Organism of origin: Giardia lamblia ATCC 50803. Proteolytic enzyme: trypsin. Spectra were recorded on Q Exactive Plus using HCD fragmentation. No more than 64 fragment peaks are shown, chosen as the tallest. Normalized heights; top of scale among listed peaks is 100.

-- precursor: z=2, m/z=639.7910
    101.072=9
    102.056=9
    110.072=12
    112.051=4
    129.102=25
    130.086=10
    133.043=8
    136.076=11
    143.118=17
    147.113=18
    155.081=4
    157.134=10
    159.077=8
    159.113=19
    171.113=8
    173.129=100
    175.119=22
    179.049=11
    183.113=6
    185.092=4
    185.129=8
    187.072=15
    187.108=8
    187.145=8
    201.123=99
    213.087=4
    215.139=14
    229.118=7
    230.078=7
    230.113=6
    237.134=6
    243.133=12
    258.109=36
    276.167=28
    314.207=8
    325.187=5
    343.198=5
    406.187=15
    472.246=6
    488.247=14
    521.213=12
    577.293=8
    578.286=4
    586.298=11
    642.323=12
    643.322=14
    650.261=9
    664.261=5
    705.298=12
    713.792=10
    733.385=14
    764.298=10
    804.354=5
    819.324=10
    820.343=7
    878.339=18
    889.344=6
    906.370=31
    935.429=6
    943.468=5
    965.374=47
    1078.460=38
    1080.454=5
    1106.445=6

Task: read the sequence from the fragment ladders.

The 2+ precursor ion, m/z 639.7910, has neutral mass 1277.567 Da.

y ions, from the C-terminus, starting at water plus a proton (19.018):
y1 175.119: +156.101 = R
y3 406.187: +231.068 = a gap (could be A + C(+57.02), in either order)
y4 521.213: +115.026 = D
y5 650.261: +129.048 = E
y6 764.298: +114.037 = N
y7 878.339: +114.041 = N
y8 965.374: +87.035 = S
y9 1078.460: +113.086 = L/I
Last y -> MH+ (whole peptide): 200.11 = a gap (could be L/I + S, or T + V, in either order)

b ladder from the N-terminus, baseline proton = 1.007:
b2 201.123: +200.116 = a gap (could be L/I + S, or T + V, in either order)
b3 314.207: +113.084 = L/I

Together the steps give [200.116]LSNNED[231.068]R, with each open stretch written as its mass. Any L could be I.

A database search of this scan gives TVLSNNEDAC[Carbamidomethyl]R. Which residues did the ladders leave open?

200.116 = TV (calculated 200.116)
231.068 = AC[Carbamidomethyl] (calculated 231.068)
The peptide's calculated mass is 1277.567 Da.

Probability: 0.99
Peak annotations: 102.06 [imm(E)]; 133.04 [imm(C(cam))]; 159.08 [int DA-CO]; 173.13 [a2]; 175.12 [y1]; 183.11 [b2-H2O]; 187.07 [int DA]; 201.12 [b2]; 314.21 [b3]; 406.19 [y3]; 521.21 [y4]; 650.26 [y5]; 764.30 [y6]; 878.34 [y7]; 965.37 [y8]; 1078.46 [y9]